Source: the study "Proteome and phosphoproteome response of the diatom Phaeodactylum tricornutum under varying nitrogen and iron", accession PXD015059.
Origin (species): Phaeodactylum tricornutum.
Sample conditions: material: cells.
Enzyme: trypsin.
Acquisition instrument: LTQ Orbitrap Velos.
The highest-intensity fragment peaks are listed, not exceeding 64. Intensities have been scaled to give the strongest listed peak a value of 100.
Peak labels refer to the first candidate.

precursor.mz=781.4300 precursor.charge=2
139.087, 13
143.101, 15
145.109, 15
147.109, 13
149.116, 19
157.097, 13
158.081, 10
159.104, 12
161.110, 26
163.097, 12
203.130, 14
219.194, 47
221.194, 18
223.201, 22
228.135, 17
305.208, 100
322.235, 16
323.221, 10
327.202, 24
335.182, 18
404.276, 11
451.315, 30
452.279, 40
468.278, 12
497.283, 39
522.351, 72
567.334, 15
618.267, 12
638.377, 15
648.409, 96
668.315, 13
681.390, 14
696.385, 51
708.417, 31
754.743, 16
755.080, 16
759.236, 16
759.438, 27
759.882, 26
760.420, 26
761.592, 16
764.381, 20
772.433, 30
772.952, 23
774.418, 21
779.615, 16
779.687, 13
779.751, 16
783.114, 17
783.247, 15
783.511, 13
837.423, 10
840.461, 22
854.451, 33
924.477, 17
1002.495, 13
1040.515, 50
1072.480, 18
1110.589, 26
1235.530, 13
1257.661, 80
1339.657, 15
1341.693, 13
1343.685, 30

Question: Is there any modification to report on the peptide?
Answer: Yes, it bears an iTRAQ 8-plex tag on the N-terminus and an iTRAQ 8-plex tag on K9.

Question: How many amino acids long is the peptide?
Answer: 9 residues in total.

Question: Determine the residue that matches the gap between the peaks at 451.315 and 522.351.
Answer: The gap comes to 71.036. The residue that fits is alanine (A), residue mass 71.037.

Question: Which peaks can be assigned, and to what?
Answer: y1 +K(itraq8) (451.315) | y2 +A (522.351) | y4 +AD (708.417) | y8 (1110.589) | b1 +(itraq8)-F (452.279) | b3 +SV (638.377) | b5 +TD (854.451) | b7 +AD (1040.515) | precursor-H2O++ (772.433) | tag ion (305.208)

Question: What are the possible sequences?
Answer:
1) (itraq8)-FSVTDADAK(itraq8) | fairly confident, 90%

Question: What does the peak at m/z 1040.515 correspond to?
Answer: The m/z 1040.515 peak is b7, meaning the first 7 residues (FSVTDAD), charge 1+.

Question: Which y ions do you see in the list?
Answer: y1, y2, y4 and y8.

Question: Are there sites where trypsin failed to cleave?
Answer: Zero missed sites.

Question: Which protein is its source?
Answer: CRAL-TRIO domain-containing protein (PHATRDRAFT_42504, B7FRI5), residues 378 to 386.